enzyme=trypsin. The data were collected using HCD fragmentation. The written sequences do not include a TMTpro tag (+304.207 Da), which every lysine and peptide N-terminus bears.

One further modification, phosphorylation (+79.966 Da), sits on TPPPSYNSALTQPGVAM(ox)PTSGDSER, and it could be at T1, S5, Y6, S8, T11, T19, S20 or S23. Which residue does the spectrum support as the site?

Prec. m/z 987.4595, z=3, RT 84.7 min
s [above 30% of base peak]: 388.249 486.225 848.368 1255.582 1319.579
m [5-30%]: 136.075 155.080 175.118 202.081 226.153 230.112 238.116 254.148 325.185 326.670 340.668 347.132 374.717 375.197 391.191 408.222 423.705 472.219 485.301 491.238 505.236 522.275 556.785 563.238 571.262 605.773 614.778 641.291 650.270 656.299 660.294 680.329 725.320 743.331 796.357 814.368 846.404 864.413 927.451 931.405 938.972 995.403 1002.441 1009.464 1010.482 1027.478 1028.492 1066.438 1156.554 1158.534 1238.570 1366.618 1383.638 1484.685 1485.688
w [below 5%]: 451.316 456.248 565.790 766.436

T(ph)PPPSYNSALTQPGVAM(ox)PTSGDSER, with T1 as the site. The signal assigned to b_1 at 486.225 and b_3 at 680.329 is compatible with T1 and not with S5. b_1 at 486.225, b_3 at 680.329 and b_5 at 864.413: consistent with T1, not with Y6. The observation of b_1 at 486.225, b_3 at 680.329 and b_5 at 864.413 is consistent with T1 and inconsistent with S8.

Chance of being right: 0.99
Explained peaks: 136.08 is imm Y, 175.12 is y_1, 254.15 is int PGV, 325.19 is int PGVA, 391.19 is y_3, 472.22 is int PGVAM(ox), 485.30 is b_2-H3PO4, 486.23 is b_1, 563.24 is y_5, 650.27 is y_6, 656.30 is int PPPSYN, 660.29 is y_13^2, 680.33 is b_3, 766.44 is b_5-H3PO4, 846.40 is b_5-H2O, 848.37 is y_8, 864.41 is b_5, 931.41 is y_9-CH4SO, 995.40 is y_9, 1002.44 is y_10-CH4SO, 1009.46 is b_6-H2O, 1027.48 is b_6, 1066.44 is y_10, 1158.53 is y_12-CH4SO, 1255.58 is y_13-CH4SO, 1319.58 is y_13, 1383.64 is y_14-CH4SO, 1484.69 is y_15-CH4SO, 1485.69 is y_15-CH4SO 13C